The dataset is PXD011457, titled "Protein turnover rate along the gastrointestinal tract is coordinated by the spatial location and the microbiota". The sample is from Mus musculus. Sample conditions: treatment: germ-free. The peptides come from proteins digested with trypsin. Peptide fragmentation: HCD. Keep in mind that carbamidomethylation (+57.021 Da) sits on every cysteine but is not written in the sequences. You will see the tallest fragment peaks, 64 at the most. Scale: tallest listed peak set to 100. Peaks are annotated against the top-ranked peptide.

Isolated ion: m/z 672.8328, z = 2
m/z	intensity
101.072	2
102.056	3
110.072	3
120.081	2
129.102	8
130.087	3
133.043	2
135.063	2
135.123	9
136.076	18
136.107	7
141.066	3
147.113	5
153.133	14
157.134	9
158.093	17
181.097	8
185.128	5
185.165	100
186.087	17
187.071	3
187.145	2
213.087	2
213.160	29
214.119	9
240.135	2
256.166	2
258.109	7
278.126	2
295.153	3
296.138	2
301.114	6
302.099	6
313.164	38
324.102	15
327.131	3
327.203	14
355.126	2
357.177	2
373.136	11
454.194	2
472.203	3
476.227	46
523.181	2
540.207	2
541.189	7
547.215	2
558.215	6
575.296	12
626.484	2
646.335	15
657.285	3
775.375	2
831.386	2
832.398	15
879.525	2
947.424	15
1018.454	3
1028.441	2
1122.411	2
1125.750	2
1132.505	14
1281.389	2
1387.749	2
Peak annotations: 185.165 (a2), 476.227 (y3), 313.164 (y2), 213.160 (b2), 136.076 (imm. Y), 186.087 (internal NA), 158.093 (internal NA-CO), 646.335 (y5), 832.398 (y7), 947.424 (y8), 324.102 (internal YC), 327.203 (b3), 153.133 (y1), 1132.505 (y10), 575.296 (y4), 373.136 (internal ADGE), 214.119 (internal VN), 135.123 (y1-H2O), 136.107 (y1-NH3), 258.109 (internal GEA), 301.114 (internal NAD), 302.099 (internal DGE), 295.153 (y2-H2O), 1018.454 (y9), 187.071 (internal AD), 102.056 (imm. E), 357.177 (internal GEAV), 133.043 (imm. C(cam)), 775.375 (y6), 296.138 (y2-NH3)
Sequences that fit: {"LVNADGEAVYCK(+6)": 0.99}
Modified residues: a heavy SILAC label on K12
Molecular formula: C51[13C]6H91N15O20S
Precursor error: +1.8 ppm
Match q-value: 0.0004
Source protein: Catalase (Cat, P24270)
Protein positions: 222-233
Protein's organism: Mus musculus
Precursor neutral mass: 1343.651 Da
Residues whose order the peaks leave open: L1-V2